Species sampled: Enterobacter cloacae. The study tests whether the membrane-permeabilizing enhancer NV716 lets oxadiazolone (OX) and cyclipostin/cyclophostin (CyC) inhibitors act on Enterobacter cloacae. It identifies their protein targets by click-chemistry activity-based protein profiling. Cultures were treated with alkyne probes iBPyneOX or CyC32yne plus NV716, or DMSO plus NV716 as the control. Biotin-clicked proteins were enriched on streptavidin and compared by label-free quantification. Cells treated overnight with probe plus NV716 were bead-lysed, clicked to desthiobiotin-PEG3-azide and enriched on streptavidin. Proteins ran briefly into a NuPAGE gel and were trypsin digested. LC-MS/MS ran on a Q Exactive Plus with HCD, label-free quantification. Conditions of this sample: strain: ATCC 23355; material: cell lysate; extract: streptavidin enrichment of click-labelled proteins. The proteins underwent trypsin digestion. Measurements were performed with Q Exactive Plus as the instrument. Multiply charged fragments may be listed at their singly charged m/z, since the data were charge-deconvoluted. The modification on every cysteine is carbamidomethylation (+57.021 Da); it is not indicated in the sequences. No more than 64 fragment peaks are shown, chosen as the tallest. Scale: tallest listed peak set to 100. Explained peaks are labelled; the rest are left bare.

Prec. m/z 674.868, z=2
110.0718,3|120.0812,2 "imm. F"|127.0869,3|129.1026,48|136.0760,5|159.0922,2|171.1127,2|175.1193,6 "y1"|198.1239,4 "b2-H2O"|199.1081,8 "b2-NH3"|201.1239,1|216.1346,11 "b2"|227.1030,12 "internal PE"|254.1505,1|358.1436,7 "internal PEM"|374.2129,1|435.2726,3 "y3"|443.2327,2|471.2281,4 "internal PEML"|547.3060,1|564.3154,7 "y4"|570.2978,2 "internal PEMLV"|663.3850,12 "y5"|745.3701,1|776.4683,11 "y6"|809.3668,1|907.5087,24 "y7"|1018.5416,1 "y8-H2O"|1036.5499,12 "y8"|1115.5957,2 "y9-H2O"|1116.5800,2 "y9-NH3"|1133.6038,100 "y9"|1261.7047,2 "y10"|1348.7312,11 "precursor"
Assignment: SKPEMLVELFR
How sure: 0.99
Chemical formula: C61H101N15O17S | Monoisotopic mass: 1347.7221 Da | Intensity explained: 77% | Cleavages seen: 9 of 10 | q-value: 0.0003